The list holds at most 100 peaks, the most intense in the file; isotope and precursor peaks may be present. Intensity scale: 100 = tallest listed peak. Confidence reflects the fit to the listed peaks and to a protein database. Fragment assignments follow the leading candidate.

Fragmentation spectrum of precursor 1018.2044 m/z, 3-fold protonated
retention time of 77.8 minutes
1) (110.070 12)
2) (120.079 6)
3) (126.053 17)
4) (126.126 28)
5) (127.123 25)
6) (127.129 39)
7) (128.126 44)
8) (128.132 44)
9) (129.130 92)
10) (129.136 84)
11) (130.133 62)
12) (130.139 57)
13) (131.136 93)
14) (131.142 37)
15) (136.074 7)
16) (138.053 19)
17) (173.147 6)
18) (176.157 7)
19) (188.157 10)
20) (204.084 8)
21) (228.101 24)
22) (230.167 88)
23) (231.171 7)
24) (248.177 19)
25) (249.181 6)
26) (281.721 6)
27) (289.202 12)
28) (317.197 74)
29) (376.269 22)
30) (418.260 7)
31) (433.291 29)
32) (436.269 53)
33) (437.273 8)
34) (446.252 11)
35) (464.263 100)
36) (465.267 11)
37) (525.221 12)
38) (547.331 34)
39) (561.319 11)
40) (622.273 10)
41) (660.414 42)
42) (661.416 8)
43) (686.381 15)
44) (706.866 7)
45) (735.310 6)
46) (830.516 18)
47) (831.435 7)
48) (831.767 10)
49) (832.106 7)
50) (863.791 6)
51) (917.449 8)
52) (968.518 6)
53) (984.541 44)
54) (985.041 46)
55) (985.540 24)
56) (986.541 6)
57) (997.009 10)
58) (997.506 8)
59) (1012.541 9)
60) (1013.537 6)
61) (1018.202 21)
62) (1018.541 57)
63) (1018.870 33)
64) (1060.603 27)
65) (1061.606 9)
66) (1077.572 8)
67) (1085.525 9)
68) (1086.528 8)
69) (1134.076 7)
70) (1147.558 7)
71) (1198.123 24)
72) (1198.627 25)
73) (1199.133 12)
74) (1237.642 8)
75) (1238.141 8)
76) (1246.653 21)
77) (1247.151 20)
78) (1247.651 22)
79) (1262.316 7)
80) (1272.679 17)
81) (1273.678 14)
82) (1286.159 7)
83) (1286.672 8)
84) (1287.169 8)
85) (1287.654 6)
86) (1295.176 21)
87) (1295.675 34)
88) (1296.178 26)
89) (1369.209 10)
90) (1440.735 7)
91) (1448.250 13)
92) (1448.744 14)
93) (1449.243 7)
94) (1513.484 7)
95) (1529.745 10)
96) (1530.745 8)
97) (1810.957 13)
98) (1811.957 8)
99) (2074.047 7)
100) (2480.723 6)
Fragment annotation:
376.269  y1
433.291  y2
547.331  y3
660.414  y4
830.516  y6
1060.603  y8
1272.679  y10
984.541  y16++
1077.572  y18++
1198.123  y21++
1246.653  y22++
831.435  y22+++
1295.176  y23++
863.791  y23+++
317.197  b1
464.263  b2
561.319  b3
1085.525  b9
997.009  b17++
1147.558  b20++
1286.159  y23-H2O++
446.252  b2-H2O
289.202  a1
436.269  a2
1018.202  p+++
525.221  PPGSAD internal
120.079  immonium F
230.167  whole tag
126.126  reporter ion
127.123  reporter ion
127.129  reporter ion
128.126  reporter ion
128.132  reporter ion
129.130  reporter ion
129.136  reporter ion
130.133  reporter ion
130.139  reporter ion
131.136  reporter ion
131.142  reporter ion
231.171  whole tag isotope
437.273  a2 isotope
465.267  b2 isotope
661.416  y4 isotope
831.767  y22+++ isotope
832.106  y22+++ 2nd isotope
985.041  y16++ isotope
985.540  y16++ 2nd isotope
997.506  b17++ isotope
1018.541  p+++ isotope
1018.870  p+++ 2nd isotope
1061.606  y8 isotope
1086.528  b9 isotope
1198.627  y21++ isotope
1199.133  y21++ 2nd isotope
1247.151  y22++ isotope
1247.651  y22++ 2nd isotope
1273.678  y10 isotope
1286.672  y23-H2O++ isotope
1287.169  y23-H2O++ 2nd isotope
1295.675  y23++ isotope
1296.178  y23++ 2nd isotope
Putative IDs:
1) (tmt)-SFPPPGSADGLRLQQPDTEAVLNGK(tmt) (confidence 99%)
PTMs: a TMT 6/10/11-plex tag on the N-terminus and a TMT 6/10/11-plex tag on K25
Molecular formula: C129[13C]8H220N34[15N]2O42
Theoretical neutral mass: 3051.6395 Da
Error: -15.8 ppm
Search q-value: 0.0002
Precursor neutral mass: 3051.591 Da
Order not shown by the fragments: P5-S7, A8-D9, G10-Q15, P16-D17, T18-E19

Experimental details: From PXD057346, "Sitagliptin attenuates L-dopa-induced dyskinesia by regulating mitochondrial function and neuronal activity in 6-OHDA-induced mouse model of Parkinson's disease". Organism: Mus musculus. Sample details: run type: fraction series; material: striatum; mixed conditions: vehicle + L-dopa and sitagliptin + L-dopa; fraction: fraction 03. The sample was digested using trypsin. Fragmentation by HCD; spectra measured on Orbitrap Exploris 240.